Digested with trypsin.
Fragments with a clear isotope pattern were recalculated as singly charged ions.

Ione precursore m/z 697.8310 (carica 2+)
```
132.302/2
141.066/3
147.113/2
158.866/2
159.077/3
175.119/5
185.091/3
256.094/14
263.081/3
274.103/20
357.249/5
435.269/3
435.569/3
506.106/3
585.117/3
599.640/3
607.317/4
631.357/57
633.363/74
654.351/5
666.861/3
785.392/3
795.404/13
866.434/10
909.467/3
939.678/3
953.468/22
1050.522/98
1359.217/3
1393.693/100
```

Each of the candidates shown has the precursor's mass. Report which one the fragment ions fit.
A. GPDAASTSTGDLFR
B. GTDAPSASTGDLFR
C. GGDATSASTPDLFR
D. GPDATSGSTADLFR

Answer: B

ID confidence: confident
Identified fragments: y1 (175.119) | y3 (435.269) | y5 (607.317) | y7 (795.404) | y8 (866.434) | y9 (953.468) | y10 (1050.522) | b2 (159.077) | b3 (274.103) | b2-H2O (141.066) | b3-H2O (256.094) | internal PS (185.091)